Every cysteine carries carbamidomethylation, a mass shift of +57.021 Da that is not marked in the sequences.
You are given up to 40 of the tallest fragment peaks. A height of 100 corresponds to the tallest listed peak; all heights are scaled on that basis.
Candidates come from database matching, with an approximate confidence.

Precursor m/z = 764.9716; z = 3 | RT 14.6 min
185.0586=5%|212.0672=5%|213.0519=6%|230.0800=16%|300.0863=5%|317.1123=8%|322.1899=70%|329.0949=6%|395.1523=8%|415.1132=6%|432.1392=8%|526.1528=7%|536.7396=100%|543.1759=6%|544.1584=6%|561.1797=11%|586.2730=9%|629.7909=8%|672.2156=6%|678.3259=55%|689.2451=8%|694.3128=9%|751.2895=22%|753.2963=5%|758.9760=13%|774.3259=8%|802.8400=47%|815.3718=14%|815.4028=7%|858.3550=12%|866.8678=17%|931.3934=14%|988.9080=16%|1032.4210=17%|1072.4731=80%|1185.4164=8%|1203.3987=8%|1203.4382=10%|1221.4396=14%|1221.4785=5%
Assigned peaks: {"y2 +FR": 322.1899, "y6": 678.3259, "y9 +PCH": 1072.4731, "y9(2+)": 536.7396, "y10(2+) +V": 586.2730, "y11(2+) +S": 629.7909, "y12(2+) +E": 694.3128, "y13(2+) +C": 774.3259, "y14(2+) +G": 802.8400, "y15(2+) +Q": 866.8678, "y16(2+) +E": 931.3934, "y17(2+) +D": 988.9080, "y18(2+) +S": 1032.4210, "b2 +DN": 230.0800, "b3 +S": 317.1123, "b4 +D": 432.1392, "b5 +E": 561.1797, "b6 +Q": 689.2451, "b11": 1221.4396, "y15-NH3(2+)": 858.3550, "b2-H2O": 212.0672, "b2-NH3": 213.0519, "b3-NH3": 300.0863, "b4-NH3": 415.1132, "b5-H2O": 543.1759, "b5-NH3": 544.1584, "b6-NH3": 672.2156, "b11-H2O": 1203.4382, "precursor-H2O(3+)": 758.9760, "internal-PCH": 395.1523}
First choice: DNSDEQGCESVPCHPSGDFR
P(correct): 0.99
Elemental formula: C90H133N29O38S2 | Theoretical neutral mass: 2291.8808 Da | Precursor mass error: +5.3 ppm | Intensity explained: 87% | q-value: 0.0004 | Observed mass: 2291.893 Da | Order not shown by the fragments: D1-N2, P12-H14, P15-D18, F19-R20

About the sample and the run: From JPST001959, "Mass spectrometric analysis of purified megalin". This sample is of Rattus rattus origin. Sample details: extract: purified megalin with co-purified proteins. Protease: trypsin. Acquisition instrument: TripleTOF 5600.